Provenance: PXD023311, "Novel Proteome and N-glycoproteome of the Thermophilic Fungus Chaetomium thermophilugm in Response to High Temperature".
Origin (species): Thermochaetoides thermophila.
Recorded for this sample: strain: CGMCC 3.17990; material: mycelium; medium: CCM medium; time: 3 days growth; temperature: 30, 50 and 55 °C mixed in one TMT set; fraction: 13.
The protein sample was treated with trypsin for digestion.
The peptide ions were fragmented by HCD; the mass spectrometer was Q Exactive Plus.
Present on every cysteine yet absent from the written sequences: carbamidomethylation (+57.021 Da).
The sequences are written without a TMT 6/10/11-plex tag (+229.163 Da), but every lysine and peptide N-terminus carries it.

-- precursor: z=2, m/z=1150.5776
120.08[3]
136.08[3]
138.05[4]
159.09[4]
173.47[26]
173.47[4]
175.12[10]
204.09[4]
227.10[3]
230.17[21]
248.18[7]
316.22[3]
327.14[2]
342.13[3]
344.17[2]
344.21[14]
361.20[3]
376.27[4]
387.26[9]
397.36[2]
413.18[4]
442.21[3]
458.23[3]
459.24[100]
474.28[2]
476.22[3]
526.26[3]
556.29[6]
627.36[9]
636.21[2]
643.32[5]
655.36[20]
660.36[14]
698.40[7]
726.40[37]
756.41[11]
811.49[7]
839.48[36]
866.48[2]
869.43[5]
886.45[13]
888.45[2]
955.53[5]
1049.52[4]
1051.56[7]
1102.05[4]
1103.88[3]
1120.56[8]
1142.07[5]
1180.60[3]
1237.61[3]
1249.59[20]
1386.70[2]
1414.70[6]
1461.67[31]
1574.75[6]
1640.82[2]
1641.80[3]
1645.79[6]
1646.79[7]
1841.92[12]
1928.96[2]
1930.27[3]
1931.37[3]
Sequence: NDPVALPDEAYPEWLWR - 99%
Molecular formula: C105[13C]4H155N24[15N]O30; Monoisotopic mass: 2299.1476 Da; Precursor mass error: -3.0 ppm; Matched intensity: 79%; Bonds covered: 14 of 16; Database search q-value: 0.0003; Source protein: Large ribosomal subunit protein mL54 (CTHT_0060210, G0SEZ2); Residues: 108-124; Measured neutral mass: 2299.141 Da; Order not fixed by the main ion series: P7-D8, P12-E13
Annotation:
- 175.12: y1
- 361.20: y2
- 474.28: y3
- 660.36: y4
- 886.45: y6
- 1049.52: y7
- 1120.56: y8
- 1249.59: y9
- 1461.67: y11
- 1574.75: y12
- 1645.79: y13
- 1841.92: y15
- 344.21: b1
- 459.24: b2
- 556.29: b3
- 655.36: b4
- 726.40: b5
- 839.48: b6
- 1051.56: b8
- 1180.60: b9
- 1414.70: b11
- 344.17: y2-17
- 869.43: y6-17
- 442.21: b2-17
- 316.22: a1
- 627.36: a4
- 698.40: a5
- 811.49: a6
- 1386.70: a11
- 1142.07: p-17(2+)
- 227.10: internal-PE
- 342.13: internal-PDE
- 413.18: internal-PEW
- 526.26: internal-PEWL
- 136.08: imm(Y)
- 159.09: imm(W)
- 230.17: intact tag
- 1646.79: y13+i